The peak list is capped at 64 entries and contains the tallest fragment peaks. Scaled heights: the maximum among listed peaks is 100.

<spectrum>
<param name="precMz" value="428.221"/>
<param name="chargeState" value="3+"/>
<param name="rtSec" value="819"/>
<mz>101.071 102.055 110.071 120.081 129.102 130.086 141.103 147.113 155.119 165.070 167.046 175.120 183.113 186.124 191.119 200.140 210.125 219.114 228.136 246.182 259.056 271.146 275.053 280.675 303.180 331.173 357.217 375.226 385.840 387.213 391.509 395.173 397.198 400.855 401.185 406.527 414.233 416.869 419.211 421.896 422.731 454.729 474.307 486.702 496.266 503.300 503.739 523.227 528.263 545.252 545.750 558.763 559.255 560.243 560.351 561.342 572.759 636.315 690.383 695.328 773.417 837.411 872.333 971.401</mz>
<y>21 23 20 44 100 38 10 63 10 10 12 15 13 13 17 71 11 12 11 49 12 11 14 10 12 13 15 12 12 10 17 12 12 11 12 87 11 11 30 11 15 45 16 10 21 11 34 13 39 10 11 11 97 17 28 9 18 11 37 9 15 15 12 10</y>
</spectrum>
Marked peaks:
y1: 147.113
y4: 474.307
y6: 690.383
y7: 837.411
y7++: 419.211
y8++: 454.729
y9++: 528.263
b2: 228.136
y1-H2O: 129.102
y1-NH3: 130.086
y7-CH4SO: 773.417
y7-CH4SO++: 387.213
y8-CH4SO++: 422.731
y9-CH4SO++: 496.266
b2-H2O: 210.125
a2: 200.140
immonium Q: 101.071
immonium E: 102.055
immonium F: 120.081
Top hit: NIFAM(+15.99)SEAQKK, 0.99
Chemical formula: C55H91N15O18S
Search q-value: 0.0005
From protein: Glutamine synthetase (glnA, O59648)
Measured neutral mass: 1281.641 Da
Order not fixed by the main ion series: N1-I2, S6-E7, A8-K10

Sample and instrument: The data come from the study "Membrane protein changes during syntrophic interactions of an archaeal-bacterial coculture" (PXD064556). The study covers Nitratidesulfovibrio vulgaris str. Hildenborough and Methanococcus maripaludis S2. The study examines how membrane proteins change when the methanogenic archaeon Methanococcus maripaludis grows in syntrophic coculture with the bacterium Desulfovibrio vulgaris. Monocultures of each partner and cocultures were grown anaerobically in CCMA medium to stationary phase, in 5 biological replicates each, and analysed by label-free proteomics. Sample details: treatment: monoculture; material: whole cells; medium: CCMA medium, anaerobic, 37 °C; time: stationary phase. The digesting enzyme was trypsin. Run on Orbitrap Exploris 480, fragmented with HCD.